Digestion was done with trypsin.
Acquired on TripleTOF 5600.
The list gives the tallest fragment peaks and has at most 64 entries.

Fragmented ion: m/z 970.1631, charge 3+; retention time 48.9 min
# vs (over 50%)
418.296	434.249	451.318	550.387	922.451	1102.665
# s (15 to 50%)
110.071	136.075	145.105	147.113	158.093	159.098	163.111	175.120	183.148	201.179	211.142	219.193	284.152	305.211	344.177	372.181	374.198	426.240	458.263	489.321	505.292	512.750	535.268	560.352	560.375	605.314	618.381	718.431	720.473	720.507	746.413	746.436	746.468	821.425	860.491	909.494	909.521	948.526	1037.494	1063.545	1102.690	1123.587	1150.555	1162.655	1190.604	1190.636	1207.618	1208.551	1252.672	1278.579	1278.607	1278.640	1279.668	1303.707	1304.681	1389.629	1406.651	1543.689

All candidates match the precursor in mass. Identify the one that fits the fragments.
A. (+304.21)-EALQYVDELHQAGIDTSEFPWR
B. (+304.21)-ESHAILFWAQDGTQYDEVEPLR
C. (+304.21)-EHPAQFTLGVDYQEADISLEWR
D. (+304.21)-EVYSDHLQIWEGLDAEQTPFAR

(+304.21)-EALQYVDELHQAGIDTSEFPWR, labeled A. Matched b and y ion counts: 12 for A, 2 for B, 2 for C and 2 for D.

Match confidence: very high
Interpreted peaks:
H immonium	110.071
Y immonium	136.075
y1-NH3	158.093
y1	175.120
whole tag	305.211
y2-NH3	344.177
b1	434.249
b2	505.292
y4	605.314
b3	618.381
b4	746.436
b5	909.494
y7	922.451
b7	1123.587
y9	1150.555
y11	1278.607
y12-NH3	1389.629
y12	1406.651